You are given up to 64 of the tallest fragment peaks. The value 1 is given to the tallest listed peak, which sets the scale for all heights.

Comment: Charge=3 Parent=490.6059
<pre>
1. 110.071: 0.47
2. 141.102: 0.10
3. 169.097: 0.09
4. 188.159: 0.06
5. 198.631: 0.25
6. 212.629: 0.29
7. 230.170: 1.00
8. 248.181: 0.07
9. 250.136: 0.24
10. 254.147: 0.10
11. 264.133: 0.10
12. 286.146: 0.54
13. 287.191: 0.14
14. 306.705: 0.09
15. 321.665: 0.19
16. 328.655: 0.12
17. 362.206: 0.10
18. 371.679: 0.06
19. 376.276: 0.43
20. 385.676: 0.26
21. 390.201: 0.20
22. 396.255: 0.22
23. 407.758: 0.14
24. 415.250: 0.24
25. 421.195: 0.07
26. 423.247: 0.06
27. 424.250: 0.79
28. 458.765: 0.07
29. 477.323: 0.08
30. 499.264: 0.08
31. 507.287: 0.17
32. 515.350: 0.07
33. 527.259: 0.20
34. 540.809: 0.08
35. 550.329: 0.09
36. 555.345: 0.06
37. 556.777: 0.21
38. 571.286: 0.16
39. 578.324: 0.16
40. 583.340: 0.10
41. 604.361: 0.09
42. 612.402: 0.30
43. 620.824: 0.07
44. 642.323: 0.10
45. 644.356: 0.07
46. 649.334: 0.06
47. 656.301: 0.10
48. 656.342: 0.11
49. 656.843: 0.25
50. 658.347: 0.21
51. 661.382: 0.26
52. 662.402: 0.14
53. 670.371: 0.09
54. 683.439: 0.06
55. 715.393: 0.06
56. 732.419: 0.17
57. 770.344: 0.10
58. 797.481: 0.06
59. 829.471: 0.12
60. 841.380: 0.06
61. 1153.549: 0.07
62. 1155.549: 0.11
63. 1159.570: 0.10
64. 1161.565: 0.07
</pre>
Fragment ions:
m/z 376.276: y1
m/z 407.758: y5++
m/z 540.809: y7++
m/z 390.201: b1
m/z 527.259: b2
m/z 264.133: b2++
m/z 656.301: b3
m/z 328.655: b3++
m/z 770.344: b4
m/z 385.676: b4++
m/z 841.380: b5
m/z 421.195: b5++
m/z 515.350: y2-NH3
m/z 612.402: y3-NH3
m/z 306.705: y3-NH3++
m/z 683.439: y4-NH3
m/z 797.481: y5-NH3
m/z 362.206: a1
m/z 499.264: a2
m/z 110.071: imm. H
m/z 230.170: intact tag
Peptide: [TMT6plex]-C[Carbamidomethyl]HENAPRK[TMT6plex] (99%)
Mods: a TMT 6/10/11-plex tag on the N-terminus, carbamidomethylation on C1 and a TMT 6/10/11-plex tag on K8 | Molecular formula: C56[13C]8H106N18[15N]2O17S | Calculated monoisotopic mass: 1468.7975 Da | Backbone bonds with an ion: 6 of 7 | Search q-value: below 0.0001 | Protein: Phosphatidylinositol 5-phosphate 4-kinase type-2 alpha (Pip4k2a, O70172) | Protein positions: 343-350 | Protein's organism: Mus musculus | Neutral mass: 1468.796 Da
Likely also present: [TMT6plex]-GHM[Oxidation]APAGNNK[TMT6plex], charge 3, m/z 490.93; its peaks: b2 424.250, b3 571.286, y3 604.361, b4 642.323, y4 661.382, y5 732.419, y6 829.471

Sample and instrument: The sample was sourced from Mus musculus. Conditions of this sample: strain: C57BL/6J background; material: hippocampus; time: postnatal day 20; extract: total proteome (phospho-enrichment flow-through), high-pH reversed-phase fraction; tmt mix: 5 control and 5 Ndr1/2 double knockout hippocampi; fraction: high-pH fraction 4. Digestion of the proteins employed trypsin. The fragmentation method was HCD, and the measurements were made on Orbitrap Eclipse.